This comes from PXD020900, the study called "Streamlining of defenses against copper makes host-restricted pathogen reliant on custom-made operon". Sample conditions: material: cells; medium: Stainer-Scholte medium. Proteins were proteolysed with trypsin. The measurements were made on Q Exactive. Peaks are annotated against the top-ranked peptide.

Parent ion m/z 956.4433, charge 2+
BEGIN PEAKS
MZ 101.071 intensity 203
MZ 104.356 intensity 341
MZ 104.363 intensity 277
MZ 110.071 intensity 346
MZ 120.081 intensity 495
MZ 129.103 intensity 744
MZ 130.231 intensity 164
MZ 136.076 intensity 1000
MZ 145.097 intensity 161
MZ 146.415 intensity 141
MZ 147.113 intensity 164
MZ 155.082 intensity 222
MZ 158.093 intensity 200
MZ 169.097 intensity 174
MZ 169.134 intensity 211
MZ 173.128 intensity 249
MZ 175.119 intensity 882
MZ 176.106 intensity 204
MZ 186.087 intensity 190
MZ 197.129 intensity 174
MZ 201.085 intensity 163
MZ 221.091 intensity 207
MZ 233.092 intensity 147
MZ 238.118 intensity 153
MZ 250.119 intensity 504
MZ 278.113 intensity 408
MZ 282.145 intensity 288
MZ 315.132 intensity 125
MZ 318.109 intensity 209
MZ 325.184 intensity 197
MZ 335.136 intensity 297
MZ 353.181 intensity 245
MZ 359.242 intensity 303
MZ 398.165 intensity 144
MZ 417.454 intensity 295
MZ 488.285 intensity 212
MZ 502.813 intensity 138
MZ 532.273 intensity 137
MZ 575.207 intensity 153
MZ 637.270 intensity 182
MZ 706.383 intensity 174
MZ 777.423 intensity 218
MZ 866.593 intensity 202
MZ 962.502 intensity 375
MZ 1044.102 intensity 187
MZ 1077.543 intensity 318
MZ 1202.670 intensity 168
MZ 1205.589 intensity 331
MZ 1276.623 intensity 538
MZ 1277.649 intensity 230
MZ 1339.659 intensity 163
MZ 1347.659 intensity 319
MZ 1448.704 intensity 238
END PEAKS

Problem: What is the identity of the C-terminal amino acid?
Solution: Arginine, symbol R.

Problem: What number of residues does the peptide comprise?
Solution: Peptide length = 18 residues.

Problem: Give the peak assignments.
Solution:
  175.119 y1+ +R
  359.242 y3+ +AL
  488.285 y4+ +E
  706.383 y6+ +AF
  777.423 y7+ +A
  962.502 y9+ +GQ
  1077.543 y10+ +D
  1205.589 y11+ +Q
  1276.623 y12+ +A
  1347.659 y13+ +A
  1448.704 y14+ +T
  278.113 b2+ +NY
  335.136 b3+ +G
  158.093 y1-NH3+
  318.109 b3-NH3+
  250.119 a2+
  186.087 internal-GQ
  201.085 internal-EA
  221.091 internal-YG
  315.132 internal-AQD
  101.071 imm Q
  120.081 imm F
  136.076 imm Y

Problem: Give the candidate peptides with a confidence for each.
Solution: NYGETAAQDGQAAFEALR - 0.99